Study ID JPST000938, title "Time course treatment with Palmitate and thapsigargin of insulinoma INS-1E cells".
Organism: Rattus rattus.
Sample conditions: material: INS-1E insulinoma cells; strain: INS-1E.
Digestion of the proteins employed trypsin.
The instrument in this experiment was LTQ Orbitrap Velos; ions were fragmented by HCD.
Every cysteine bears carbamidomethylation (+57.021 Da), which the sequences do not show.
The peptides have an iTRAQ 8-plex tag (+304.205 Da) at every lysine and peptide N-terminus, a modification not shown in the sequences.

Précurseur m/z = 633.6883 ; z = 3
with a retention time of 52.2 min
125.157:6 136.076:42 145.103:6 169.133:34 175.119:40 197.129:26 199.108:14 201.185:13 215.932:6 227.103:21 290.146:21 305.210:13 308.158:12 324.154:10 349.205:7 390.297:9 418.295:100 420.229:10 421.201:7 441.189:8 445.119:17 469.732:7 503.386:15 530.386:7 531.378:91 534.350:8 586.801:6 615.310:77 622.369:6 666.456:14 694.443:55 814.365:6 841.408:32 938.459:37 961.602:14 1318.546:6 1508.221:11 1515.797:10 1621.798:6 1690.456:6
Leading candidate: LLYPVAPPEPVEDR [0.99]
Molecular formula: C81[13C]7H139N20[15N]O25
Monoisotopic mass: 1898.0456 Da
Share of listed intensity explained: 83%
Cleavages seen: 8 of 13
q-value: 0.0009
Protein: Ras GTPase-activating protein 1 (Rasa1, P50904)
Residues: 259-272
Measured neutral mass: 1898.043 Da
Residues whose order the peaks leave open: P4-A6, P8-E9, P10-E12
Fragment ions: 175.119 -> y1 +R | 290.146 -> y2 +D | 615.310 -> y5 +PVE | 308.158 -> y5²⁺ | 841.408 -> y7 +PE | 421.201 -> y7²⁺ | 938.459 -> y8 +P | 469.732 -> y8²⁺ | 418.295 -> b1 +L | 531.378 -> b2 +L | 694.443 -> b3 +Y | 961.602 -> b6 +PVA | 390.297 -> a1 | 503.386 -> a2 | 666.456 -> a3 | 169.133 -> int. PV-CO | 197.129 -> int. PV | 199.108 -> int. PE-CO | 227.103 -> int. PE | 324.154 -> int. PPE | 136.076 -> imm Y | 305.210 -> whole tag